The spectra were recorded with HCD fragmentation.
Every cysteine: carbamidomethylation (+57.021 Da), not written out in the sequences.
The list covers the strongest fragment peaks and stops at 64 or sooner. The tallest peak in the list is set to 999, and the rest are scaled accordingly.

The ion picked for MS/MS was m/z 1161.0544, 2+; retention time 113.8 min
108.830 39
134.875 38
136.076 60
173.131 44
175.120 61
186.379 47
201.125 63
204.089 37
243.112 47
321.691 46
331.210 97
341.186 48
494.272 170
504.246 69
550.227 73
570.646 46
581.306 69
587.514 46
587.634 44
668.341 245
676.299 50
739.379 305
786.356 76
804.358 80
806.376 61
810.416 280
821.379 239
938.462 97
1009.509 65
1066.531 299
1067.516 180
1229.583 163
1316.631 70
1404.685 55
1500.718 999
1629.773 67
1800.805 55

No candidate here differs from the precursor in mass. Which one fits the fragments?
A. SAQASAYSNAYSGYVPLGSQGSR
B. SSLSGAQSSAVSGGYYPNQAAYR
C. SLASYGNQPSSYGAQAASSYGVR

Answer: C
The b and y ions that match come to 1 for A, 1 for B and 15 for C.

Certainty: firm
Peaks accounted for: 136.076 = imm Y, 173.131 = a2, 175.120 = y1, 201.125 = b2, 331.210 = y3, 341.186 = b4-18, 494.272 = y4, 504.246 = b5-18, 581.306 = y5, 668.341 = y6, 676.299 = b7-17, 739.379 = y7, 804.358 = b8-17, 806.376 = y16-17(2+), 810.416 = y8, 821.379 = b8, 938.462 = y9, 1009.509 = y10, 1066.531 = y11, 1229.583 = y12, 1316.631 = y13, 1500.718 = y15